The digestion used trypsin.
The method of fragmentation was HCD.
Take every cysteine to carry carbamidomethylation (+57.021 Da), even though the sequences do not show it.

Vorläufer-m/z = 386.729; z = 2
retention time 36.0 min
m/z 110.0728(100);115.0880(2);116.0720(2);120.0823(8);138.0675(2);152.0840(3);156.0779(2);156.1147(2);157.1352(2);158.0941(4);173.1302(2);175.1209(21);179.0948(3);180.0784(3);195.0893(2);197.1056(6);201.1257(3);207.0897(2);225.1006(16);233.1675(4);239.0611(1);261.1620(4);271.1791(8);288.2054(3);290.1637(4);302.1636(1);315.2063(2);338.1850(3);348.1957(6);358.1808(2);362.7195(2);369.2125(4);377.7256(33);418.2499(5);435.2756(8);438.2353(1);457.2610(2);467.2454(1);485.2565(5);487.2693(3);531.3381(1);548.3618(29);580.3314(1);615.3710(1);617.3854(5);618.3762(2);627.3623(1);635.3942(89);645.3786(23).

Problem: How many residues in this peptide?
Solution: 6 residues in total.

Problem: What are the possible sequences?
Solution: HSLFIR
Probability correct: 90%
Other candidates: HSLFLR (10%)
I/L variants: identical fragment masses.

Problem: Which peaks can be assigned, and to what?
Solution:
m/z 110.07: immonium H
m/z 120.08: immonium F
m/z 158.09: y1-NH3
m/z 173.13: int. SL-CO
m/z 175.12: y1
m/z 197.11: a2
m/z 201.13: int. SL
m/z 207.09: b2-H2O
m/z 225.10: b2
m/z 233.17: int. LF-CO
m/z 261.16: int. LF
m/z 271.18: y2-NH3
m/z 288.21: y2
m/z 338.19: b3
m/z 348.20: int. SLF
m/z 377.73: precursor-H2O++
m/z 418.25: y3-NH3
m/z 435.28: y3
m/z 457.26: a4
m/z 467.25: b4-H2O
m/z 485.26: b4
m/z 531.34: y4-NH3
m/z 548.36: y4
m/z 580.33: b5-H2O
m/z 617.39: y5-H2O
m/z 635.39: y5

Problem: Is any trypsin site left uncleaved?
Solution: Count: 0.

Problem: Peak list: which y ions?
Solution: y1, y2, y3, y4 and y5.

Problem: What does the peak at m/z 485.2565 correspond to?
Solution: mz=485.2565; ion=b4; description=the first 4 residues (HSLF), charge 1+

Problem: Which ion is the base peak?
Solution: The ion immonium H accounts for m/z 110.0728: the immonium ion of histidine.